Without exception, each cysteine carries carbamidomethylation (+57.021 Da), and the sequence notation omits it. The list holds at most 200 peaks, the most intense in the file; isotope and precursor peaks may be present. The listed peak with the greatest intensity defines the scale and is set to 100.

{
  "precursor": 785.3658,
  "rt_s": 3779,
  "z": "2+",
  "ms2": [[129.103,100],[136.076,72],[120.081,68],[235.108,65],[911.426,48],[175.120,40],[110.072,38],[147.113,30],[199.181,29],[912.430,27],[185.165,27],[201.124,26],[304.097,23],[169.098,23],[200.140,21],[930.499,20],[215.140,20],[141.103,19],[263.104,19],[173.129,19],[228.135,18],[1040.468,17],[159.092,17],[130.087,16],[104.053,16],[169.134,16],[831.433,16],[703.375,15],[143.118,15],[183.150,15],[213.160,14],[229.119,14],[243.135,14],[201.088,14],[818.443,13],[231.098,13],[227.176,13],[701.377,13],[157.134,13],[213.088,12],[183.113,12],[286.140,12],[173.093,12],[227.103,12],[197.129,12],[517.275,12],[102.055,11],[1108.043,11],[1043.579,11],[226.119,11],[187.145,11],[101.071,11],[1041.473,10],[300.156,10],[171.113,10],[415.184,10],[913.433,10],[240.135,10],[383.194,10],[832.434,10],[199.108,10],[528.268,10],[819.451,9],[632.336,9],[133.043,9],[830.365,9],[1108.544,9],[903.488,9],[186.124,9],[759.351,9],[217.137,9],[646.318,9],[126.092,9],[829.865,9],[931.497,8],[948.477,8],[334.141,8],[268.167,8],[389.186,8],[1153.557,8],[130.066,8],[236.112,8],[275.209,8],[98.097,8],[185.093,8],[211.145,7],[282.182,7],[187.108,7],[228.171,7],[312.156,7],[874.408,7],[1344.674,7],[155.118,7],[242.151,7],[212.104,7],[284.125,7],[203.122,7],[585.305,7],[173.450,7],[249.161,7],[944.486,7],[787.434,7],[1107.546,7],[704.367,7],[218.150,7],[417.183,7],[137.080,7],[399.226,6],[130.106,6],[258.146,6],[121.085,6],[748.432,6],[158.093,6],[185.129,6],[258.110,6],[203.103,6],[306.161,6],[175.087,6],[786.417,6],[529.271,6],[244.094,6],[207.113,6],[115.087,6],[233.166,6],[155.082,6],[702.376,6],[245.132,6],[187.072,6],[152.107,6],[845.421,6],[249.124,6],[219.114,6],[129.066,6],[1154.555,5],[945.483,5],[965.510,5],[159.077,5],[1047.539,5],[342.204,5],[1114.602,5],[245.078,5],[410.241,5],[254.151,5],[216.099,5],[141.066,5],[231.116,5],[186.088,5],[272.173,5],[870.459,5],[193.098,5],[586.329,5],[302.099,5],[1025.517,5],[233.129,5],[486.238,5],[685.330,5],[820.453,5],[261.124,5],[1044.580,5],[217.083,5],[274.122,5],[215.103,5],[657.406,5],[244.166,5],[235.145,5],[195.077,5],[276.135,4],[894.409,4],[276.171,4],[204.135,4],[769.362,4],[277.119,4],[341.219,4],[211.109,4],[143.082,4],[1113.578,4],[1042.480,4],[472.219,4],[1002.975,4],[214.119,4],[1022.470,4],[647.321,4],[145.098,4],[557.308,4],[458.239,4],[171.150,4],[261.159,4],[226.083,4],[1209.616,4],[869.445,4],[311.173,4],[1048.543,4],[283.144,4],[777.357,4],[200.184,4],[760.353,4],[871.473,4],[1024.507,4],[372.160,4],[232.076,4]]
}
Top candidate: MGDLLEPEYFAER
Probability correct: 90%
Modified residues: none
Calculated mass: 1568.7181 Da
Explained intensity: 20%
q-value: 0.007
Measured neutral mass: 1568.717 Da
Assignments: 136.076 imm. Y; 120.081 imm. F; 911.426 y7; 175.120 y1; 912.430 y7 isotope; 304.097 b3; 1040.468 y8; 104.053 imm. M; 102.055 imm. E; 1041.473 y8 isotope; 913.433 y7 2nd isotope; 389.186 a4; 1153.557 y9; 417.183 b4; 137.080 imm. Y isotope; 121.085 imm. F isotope; 158.093 y1-NH3; 1154.555 y9 isotope; 685.330 y5; 894.409 y7-NH3; 1042.480 y8 2nd isotope; 1022.470 y8-H2O
Apparently also in the isolation window: ILDDALVQAAALSDR [z=2] - 227.176 b2; 342.204 b3; 528.268 b5; 632.336 y6; 703.375 y7; 831.433 y8; 930.499 y9; 1344.674 y13

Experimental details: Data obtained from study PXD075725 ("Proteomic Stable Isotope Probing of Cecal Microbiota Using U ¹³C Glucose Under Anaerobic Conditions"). Sample conditions: organism: mouse cecal microbiota; treatment: 100% U-13C glucose labelling; medium: deoxygenated M9 medium with 0.3 g/L sodium thioglycolate; setting: anaerobic incubation. Protein digestion was performed with trypsin. Fragment spectra were generated by HCD and measured on Orbitrap Fusion Lumos.